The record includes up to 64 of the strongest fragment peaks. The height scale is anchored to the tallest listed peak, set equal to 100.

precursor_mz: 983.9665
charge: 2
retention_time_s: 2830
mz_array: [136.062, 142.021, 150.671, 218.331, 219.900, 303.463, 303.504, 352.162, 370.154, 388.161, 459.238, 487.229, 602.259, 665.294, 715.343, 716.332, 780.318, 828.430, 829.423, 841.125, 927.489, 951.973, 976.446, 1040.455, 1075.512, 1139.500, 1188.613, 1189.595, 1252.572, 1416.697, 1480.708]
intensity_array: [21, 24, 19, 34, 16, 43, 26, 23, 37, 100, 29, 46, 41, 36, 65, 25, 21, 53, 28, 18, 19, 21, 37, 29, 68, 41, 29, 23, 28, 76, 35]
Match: YSHVDLIVM(ox)IDGM(ox)NAEK
ID confidence: 0.99
Theoretical neutral mass: 1965.9176 Da
Precursor mass error: +0.4 ppm
Explained intensity: 72%
Bonds covered: 8 of 16
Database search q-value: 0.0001
Protein's organism: Drosophila melanogaster
Residues the ladder does not order: Y1-H3, M9-I10, G12-K17
Ions assigned: 352.162 internal HVD, 370.154 b3-H2O, 388.161 b3, 459.238 a4, 487.229 b4, 602.259 b5, 665.294 y6, 715.343 b6, 780.318 y7, 828.430 b7, 927.489 b8, 951.973 prec-CH4SO 2+, 976.446 y9-CH4SO, 1040.455 y9, 1075.512 y10-CH4SO, 1139.500 y10, 1252.572 y11, 1416.697 y13-CH4SO, 1480.708 y13

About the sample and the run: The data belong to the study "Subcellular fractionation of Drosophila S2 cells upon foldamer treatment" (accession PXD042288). The origin of the sample is Drosophila melanogaster. The study examines how synthetic foldamers that mimic double-stranded DNA affect the chromatin-bound proteome, with a focus on interference with the origin recognition complex. Drosophila cells were grown with 10 µM foldamer or without foldamer for 48 h, then separated into subcellular fractions for proteomic comparison. Experimental condition: material: cultured cells; medium: Schneider's Drosophila medium; time: 48 h. Peptides were produced with trypsin as the protease. Measured on Q Exactive HF (HCD).